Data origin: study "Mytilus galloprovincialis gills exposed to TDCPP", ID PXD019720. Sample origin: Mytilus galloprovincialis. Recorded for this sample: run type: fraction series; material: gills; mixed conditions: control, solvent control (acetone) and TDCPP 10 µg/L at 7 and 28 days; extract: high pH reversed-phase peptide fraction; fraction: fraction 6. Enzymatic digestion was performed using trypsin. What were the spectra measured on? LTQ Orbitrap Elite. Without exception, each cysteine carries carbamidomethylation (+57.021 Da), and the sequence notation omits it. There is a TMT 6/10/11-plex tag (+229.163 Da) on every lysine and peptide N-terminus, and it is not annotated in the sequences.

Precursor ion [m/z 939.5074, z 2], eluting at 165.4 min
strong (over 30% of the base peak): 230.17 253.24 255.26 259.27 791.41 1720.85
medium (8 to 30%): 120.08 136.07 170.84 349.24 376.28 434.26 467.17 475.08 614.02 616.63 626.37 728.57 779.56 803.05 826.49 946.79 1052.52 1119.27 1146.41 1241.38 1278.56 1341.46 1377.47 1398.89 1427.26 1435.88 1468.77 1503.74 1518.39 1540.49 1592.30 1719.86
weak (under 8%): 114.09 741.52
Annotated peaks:
376.28	y1 +K
626.37	y3 +SY
826.49	y5 +TV
434.26	b2 +FG
791.41	b5 +IED
1052.52	b7 +FN
349.24	a1
120.08	F immonium
136.07	Y immonium
230.17	intact tag
Proposed peptide: FGIEDFNTVSYK
Assignment confidence: fairly high, 90%
Next best: none
Modifications: only the fixed ones
Error: +1.4 ppm
Backbone bonds with an ion: 5 of 11
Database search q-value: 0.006
Protein's organism: Mytilus galloprovincialis
Neutral mass: 1877.000 Da
Order not shown by the fragments: F1-G2, I3-D5, F6-N7, T8-V9, S10-Y11